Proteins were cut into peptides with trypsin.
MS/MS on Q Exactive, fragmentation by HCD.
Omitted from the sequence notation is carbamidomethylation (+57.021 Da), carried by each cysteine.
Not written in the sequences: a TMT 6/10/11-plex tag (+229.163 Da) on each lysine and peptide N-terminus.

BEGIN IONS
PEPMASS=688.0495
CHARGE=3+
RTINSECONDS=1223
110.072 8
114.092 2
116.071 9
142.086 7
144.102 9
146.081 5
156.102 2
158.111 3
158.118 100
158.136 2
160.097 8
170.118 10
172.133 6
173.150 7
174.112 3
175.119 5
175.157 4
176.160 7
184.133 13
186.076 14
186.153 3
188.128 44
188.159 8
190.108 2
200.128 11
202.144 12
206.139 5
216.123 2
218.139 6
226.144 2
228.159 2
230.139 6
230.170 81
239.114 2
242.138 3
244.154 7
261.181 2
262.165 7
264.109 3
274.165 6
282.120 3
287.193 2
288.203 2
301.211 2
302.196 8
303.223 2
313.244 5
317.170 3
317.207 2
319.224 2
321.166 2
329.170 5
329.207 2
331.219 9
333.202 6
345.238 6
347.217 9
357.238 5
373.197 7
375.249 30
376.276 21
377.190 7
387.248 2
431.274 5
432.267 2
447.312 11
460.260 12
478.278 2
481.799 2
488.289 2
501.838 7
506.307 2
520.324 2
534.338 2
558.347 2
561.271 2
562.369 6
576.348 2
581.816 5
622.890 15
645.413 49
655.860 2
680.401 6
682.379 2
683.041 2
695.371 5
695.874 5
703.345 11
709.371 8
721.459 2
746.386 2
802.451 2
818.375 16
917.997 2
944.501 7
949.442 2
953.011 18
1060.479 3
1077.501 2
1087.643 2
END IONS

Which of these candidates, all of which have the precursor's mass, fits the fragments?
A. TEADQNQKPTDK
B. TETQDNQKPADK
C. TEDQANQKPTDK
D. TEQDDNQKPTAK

Best fit: D
Match counts for b and y ions: 3 for A, 3 for B, 5 for C and 12 for D.

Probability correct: 99%
Fragment assignments: 230.17 (tag ion) | 303.22 (a1) | 331.22 (b1) | 376.28 (y1) | 432.27 (a2) | 447.31 (y2) | 460.26 (b2) | 501.84 (y5²⁺) | 622.89 (y7²⁺) | 645.41 (y4) | 680.40 (y8²⁺) | 682.38 (parent-NH3³⁺) | 703.35 (b4) | 709.37 (b8²⁺) | 818.38 (b5) | 1060.48 (b7)